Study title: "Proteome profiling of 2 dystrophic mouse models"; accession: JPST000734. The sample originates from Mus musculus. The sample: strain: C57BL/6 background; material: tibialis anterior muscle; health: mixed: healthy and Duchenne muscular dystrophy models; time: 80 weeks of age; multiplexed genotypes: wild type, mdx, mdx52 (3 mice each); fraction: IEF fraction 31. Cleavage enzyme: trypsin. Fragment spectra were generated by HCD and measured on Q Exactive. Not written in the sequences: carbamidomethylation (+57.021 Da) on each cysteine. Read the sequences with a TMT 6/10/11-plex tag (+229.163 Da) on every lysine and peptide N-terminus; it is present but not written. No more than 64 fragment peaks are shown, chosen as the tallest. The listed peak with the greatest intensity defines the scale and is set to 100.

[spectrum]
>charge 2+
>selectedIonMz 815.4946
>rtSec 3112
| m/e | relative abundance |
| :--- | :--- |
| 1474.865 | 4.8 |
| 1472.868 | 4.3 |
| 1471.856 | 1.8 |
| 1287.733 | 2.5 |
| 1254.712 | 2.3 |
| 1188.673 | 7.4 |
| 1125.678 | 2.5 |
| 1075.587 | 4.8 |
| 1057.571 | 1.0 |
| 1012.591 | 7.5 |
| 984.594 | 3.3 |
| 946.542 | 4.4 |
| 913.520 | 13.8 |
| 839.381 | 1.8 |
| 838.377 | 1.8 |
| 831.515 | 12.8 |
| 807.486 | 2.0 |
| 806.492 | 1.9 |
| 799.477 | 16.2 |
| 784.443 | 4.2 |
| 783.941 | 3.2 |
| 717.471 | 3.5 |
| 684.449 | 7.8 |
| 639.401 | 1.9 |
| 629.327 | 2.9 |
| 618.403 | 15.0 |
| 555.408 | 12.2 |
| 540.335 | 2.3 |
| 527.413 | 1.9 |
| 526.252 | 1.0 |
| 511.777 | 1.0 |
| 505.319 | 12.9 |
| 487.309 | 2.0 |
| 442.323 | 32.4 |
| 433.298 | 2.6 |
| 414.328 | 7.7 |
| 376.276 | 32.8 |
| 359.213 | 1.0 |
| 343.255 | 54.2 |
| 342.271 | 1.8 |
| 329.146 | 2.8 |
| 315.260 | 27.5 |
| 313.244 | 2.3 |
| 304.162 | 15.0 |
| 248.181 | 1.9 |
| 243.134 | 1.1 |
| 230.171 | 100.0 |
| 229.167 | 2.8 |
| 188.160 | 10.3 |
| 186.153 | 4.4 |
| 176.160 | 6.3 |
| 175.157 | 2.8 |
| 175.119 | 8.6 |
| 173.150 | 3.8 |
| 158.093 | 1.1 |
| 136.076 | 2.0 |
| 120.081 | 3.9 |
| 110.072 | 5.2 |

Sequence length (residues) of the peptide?
10 residues long.

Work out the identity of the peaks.
230.171 = cleaved tag; 243.134 = internal LE; 315.260 = a1+; 329.146 = internal DNV; 343.255 = b1+; 376.276 = y1+; 414.328 = a2+; 442.323 = b2+; 487.309 = y2-H2O+; 505.319 = y2+; 527.413 = a3+; 555.408 = b3+; 618.403 = y3+; 684.449 = b4+; 717.471 = y4+; 799.477 = b5+; 806.492 = p-H2O++; 831.515 = y5+; 913.520 = b6+; 946.542 = y6+; 984.594 = a7+; 1012.591 = b7+; 1057.571 = y7-H2O+; 1075.587 = y7+; 1125.678 = b8+; 1188.673 = y8+; 1254.712 = b9+; 1287.733 = y9+

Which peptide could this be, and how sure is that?
LVLEDNVLEK - secure, 99%

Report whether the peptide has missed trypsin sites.
None were missed.

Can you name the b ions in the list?
b1, b2, b3, b4, b5, b6, b7, b8 and b9.

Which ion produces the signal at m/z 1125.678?
You are looking at b8+ at m/z 1125.678, which corresponds to the first 8 residues (LVLEDNVL), charge 1+.

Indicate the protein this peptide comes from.
E3 ubiquitin-protein ligase listerin (Ltn1, Q6A009), residues 1015 to 1024.